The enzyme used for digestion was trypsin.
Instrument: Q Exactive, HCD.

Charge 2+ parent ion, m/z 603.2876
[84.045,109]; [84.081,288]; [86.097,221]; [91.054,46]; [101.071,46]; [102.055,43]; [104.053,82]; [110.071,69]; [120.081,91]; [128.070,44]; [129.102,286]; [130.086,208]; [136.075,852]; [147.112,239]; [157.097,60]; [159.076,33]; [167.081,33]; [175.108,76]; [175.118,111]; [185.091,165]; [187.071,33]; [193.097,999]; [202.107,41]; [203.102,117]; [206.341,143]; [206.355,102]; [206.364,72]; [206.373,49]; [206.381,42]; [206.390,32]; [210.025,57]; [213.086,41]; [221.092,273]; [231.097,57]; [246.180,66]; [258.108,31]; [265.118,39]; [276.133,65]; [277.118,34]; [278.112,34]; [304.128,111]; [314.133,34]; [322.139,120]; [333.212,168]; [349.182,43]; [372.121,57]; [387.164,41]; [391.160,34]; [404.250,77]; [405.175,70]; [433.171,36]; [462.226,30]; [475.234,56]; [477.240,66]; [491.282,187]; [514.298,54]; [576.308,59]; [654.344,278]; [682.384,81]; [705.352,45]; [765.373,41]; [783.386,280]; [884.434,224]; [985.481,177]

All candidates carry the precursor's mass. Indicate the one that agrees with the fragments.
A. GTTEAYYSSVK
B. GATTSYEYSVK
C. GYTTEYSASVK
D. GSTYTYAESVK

Choose C, GYTTEYSASVK.

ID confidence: confident
Labelled peaks: 84.045: imm(E-H2O) | 84.081: imm(K-NH3) | 102.055: imm(E) | 129.102: y1-H2O+ | 130.086: y1-NH3+ | 136.075: imm(Y) | 147.112: y1+ | 159.076: int(SA) | 175.108: int(TT-CO) | 185.091: int(TT-H2O) | 193.097: a2+ | 203.102: int(TT) | 213.086: int(TE-H2O) | 221.092: b2+ | 231.097: int(TE) | 246.180: y2+ | 265.118: int(YT) | 304.128: b3-H2O+ | 322.139: b3+ | 333.212: y3+ | 404.250: y4+ | 405.175: b4-H2O+ | 491.282: y5+ | 654.344: y6+ | 765.373: y7-H2O+ | 783.386: y7+ | 884.434: y8+ | 985.481: y9+